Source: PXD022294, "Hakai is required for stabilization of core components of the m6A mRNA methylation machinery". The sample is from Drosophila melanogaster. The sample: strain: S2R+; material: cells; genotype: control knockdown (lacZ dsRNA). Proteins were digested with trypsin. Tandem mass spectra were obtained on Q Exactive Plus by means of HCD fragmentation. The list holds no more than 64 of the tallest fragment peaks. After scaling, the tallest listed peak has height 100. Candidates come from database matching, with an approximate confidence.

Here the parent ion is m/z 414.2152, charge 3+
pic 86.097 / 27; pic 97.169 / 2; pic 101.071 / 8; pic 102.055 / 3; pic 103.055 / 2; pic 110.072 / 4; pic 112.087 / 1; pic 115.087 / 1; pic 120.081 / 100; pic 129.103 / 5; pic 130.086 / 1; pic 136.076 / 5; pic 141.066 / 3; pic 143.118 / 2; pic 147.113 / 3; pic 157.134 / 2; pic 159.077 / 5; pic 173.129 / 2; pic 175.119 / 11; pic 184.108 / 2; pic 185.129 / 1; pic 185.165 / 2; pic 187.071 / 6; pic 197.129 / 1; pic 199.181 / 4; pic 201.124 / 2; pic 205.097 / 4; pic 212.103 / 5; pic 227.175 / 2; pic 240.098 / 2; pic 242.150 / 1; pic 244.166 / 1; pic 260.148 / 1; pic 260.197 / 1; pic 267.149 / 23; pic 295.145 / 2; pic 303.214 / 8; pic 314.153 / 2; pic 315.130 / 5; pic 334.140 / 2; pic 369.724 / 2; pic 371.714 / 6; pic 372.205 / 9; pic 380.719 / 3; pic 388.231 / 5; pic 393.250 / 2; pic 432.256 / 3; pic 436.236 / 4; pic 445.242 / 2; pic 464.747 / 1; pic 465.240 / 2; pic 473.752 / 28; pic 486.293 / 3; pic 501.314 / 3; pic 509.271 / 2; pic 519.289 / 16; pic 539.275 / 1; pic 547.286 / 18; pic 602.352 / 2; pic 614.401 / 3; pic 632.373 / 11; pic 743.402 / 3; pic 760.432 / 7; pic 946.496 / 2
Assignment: FFGEQLSEKR
Confidence in the match: 99%
Chemical formula: C56H85N15O17; Precursor mass error: -0.8 ppm; Intensity explained: 82%; Bonds covered: 9 of 9; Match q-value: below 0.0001; Protein: Symplekin (Sym, Q8MSU4); Measured neutral mass: 1239.624 Da; Residues whose order the peaks leave open: none
Explained peaks:
pic 86.097 / 27 (imm L/I); pic 97.169 / 2 (unknown); pic 101.071 / 8 (imm Q); pic 102.055 / 3 (imm E); pic 103.055 / 2 (unknown); pic 110.072 / 4 (unknown); pic 112.087 / 1 (imm R-NH3); pic 115.087 / 1 (unknown); pic 120.081 / 100 (imm F); pic 129.103 / 5 (unknown); pic 130.086 / 1 (unknown); pic 136.076 / 5 (unknown); pic 141.066 / 3 (unknown); pic 143.118 / 2 (unknown); pic 147.113 / 3 (unknown); pic 157.134 / 2 (unknown); pic 159.077 / 5 (GE-CO internal); pic 173.129 / 2 (LS-CO internal); pic 175.119 / 11 (y1); pic 184.108 / 2 (unknown); pic 185.129 / 1 (unknown); pic 185.165 / 2 (unknown); pic 187.071 / 6 (GE internal); pic 197.129 / 1 (unknown); pic 199.181 / 4 (unknown); pic 201.124 / 2 (LS internal); pic 205.097 / 4 (FG internal); pic 212.103 / 5 (unknown); pic 227.175 / 2 (unknown); pic 240.098 / 2 (unknown); pic 242.150 / 1 (QL internal); pic 244.166 / 1 (unknown); pic 260.148 / 1 (y4²⁺); pic 260.197 / 1 (unknown); pic 267.149 / 23 (a2); pic 295.145 / 2 (b2); pic 303.214 / 8 (y2); pic 314.153 / 2 (unknown); pic 315.130 / 5 (GEQ internal); pic 334.140 / 2 (FGE internal); pic 369.724 / 2 (unknown); pic 371.714 / 6 (y6-H2O²⁺); pic 372.205 / 9 (y6-NH3²⁺); pic 380.719 / 3 (y6²⁺); pic 388.231 / 5 (unknown); pic 393.250 / 2 (unknown); pic 432.256 / 3 (y3); pic 436.236 / 4 (y7-H2O²⁺); pic 445.242 / 2 (y7²⁺); pic 464.747 / 1 (y8-H2O²⁺); pic 465.240 / 2 (y8-NH3²⁺); pic 473.752 / 28 (y8²⁺); pic 486.293 / 3 (unknown); pic 501.314 / 3 (unknown); pic 509.271 / 2 (unknown); pic 519.289 / 16 (y4); pic 539.275 / 1 (unknown); pic 547.286 / 18 (y9²⁺); pic 602.352 / 2 (unknown); pic 614.401 / 3 (unknown); pic 632.373 / 11 (y5); pic 743.402 / 3 (y6-NH3); pic 760.432 / 7 (y6); pic 946.496 / 2 (y8)